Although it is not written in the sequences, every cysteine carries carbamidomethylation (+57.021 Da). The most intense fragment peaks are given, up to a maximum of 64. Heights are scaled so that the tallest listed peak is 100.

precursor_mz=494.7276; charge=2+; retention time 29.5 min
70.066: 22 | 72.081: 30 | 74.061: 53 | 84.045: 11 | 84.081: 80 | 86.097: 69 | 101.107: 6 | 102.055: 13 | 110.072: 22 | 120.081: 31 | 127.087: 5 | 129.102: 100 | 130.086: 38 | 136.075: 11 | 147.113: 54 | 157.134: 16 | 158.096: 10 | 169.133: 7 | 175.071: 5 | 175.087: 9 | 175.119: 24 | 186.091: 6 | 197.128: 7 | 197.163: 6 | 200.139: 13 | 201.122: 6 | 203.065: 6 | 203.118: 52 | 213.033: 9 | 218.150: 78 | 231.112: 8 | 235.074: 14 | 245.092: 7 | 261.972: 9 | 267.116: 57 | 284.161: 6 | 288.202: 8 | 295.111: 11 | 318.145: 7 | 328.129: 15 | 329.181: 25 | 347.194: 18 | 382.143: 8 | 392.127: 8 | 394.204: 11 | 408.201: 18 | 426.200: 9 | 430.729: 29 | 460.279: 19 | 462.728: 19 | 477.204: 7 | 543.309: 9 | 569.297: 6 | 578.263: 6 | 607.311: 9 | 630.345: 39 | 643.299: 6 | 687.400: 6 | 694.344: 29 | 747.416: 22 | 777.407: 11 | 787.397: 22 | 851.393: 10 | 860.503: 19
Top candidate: M[Oxidation]FSM[Oxidation]IEAK (confidence 99%)
PTMs: oxidation on M1 and oxidation on M4
Calculated monoisotopic mass: 987.4405 Da
Error: +0.1 ppm
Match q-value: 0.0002
Protein match: 14-3-3 domain-containing protein (DPMN_189858, A0A9D4IB75)
Species: Dreissena polymorpha
Observed mass: 987.441 Da
Interpreted peaks: 147.11 y1; 218.15 y2; 347.19 y3; 460.28 y4; 607.31 y5; 694.34 y6; 295.11 b2; 382.14 b3; 129.10 y1-H2O; 130.09 y1-NH3; 200.14 y2-H2O; 201.12 y2-NH3; 329.18 y3-H2O; 630.35 y6-CH4SO; 231.11 b2-CH4SO; 318.15 b3-CH4SO; 578.26 b5-CH4SO; 267.12 a2; 462.73 precursor-CH4SO++; 477.20 int. SM[Oxidation]IE; 84.05 E-H2O immonium; 84.08 K-NH3 immonium; 86.10 L/I immonium; 101.11 K immonium; 102.06 E immonium; 120.08 F immonium

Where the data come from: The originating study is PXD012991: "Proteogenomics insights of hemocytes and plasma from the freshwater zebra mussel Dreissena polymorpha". The origin of the sample is Dreissena polymorpha. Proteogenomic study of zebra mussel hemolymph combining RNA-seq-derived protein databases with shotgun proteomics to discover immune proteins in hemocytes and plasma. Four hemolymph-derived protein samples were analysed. Digest: trypsin. Data were collected on Q Exactive.